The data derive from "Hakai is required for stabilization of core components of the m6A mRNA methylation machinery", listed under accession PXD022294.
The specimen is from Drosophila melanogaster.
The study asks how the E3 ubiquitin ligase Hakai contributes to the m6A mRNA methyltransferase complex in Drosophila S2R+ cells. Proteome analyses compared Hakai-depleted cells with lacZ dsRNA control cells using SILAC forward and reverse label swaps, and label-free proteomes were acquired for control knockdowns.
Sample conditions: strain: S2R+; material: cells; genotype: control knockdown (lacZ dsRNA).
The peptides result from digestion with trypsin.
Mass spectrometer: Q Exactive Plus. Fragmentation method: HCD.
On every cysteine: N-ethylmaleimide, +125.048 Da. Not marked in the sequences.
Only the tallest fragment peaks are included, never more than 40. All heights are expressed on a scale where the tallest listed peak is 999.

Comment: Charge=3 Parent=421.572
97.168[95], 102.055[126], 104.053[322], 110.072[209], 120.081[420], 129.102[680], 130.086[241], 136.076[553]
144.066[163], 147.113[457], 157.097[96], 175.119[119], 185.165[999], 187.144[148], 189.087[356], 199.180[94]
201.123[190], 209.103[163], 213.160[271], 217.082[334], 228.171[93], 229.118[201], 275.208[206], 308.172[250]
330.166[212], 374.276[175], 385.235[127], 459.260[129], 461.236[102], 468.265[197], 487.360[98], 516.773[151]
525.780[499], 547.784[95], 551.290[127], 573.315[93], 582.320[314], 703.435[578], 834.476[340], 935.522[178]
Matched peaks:
* 147.113 = y1 +K
* 275.208 = y2 +K
* 374.276 = y3 +V
* 487.360 = y4 +I
* 703.435 = y6 +SE
* 834.476 = y7 +M
* 935.522 = y8 +T
* 468.265 = y8 2+
* 525.780 = y9 2+ +D
* 582.320 = y10 2+ +L
* 213.160 = b2 +VL
* 129.102 = y1-H2O
* 130.086 = y1-NH3
* 459.260 = y8-H2O 2+
* 516.773 = y9-H2O 2+
* 573.315 = y10-H2O 2+
* 185.165 = a2
* 189.087 = internal DT-CO
* 201.123 = internal LD-CO
* 217.082 = internal DT
* 228.171 = internal VK
* 229.118 = internal LD
* 330.166 = internal LDT
* 102.055 = immonium E
* 104.053 = immonium M
Suggested sequence: VLDTMSEIVKK
Estimated confidence: very strong
Modified residues: none
Elemental formula: C55H99N13O18S
Cleavages seen: 9 of 10
Protein match: Pyridoxal-dependent decarboxylase domain-containing protein 1 (Dmel\CG1486, Q9VRG8)
Location: 664-674
Taxon: Drosophila melanogaster
Order taken from the database: S6-E7